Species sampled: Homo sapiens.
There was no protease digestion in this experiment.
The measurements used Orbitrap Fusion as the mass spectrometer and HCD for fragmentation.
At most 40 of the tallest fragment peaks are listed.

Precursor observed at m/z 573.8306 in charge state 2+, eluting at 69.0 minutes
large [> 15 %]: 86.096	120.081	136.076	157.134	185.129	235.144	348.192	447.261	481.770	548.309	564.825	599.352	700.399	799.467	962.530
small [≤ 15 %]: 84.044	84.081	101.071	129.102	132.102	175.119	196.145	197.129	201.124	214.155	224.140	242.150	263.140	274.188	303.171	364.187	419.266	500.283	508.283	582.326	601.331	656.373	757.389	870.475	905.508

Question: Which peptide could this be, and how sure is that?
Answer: ALYVTPLDRV, probability 99%

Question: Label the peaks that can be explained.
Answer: L/I immonium = 86.10 | Y immonium = 136.08 | a(2) = 157.13 | b(2) = 185.13 | int(VT) = 201.12 | int(YV-CO) = 235.14 | int(YV) = 263.14 | y(2) = 274.19 | b(3) = 348.19 | int(YVT) = 364.19 | a(4) = 419.27 | b(4) = 447.26 | y(8)^2+ = 481.77 | b(5) = 548.31 | precursor-H2O^2+ = 564.83 | y(5)-NH3 = 582.33 | y(5) = 599.35 | y(6) = 700.40 | y(7) = 799.47 | y(8) = 962.53

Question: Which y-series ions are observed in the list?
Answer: y2, y5, y6, y7 and y8.

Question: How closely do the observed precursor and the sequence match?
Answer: Theory gives m/z 573.8295; the error is then +1.9 ppm.

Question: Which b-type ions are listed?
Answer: b2, b3, b4 and b5.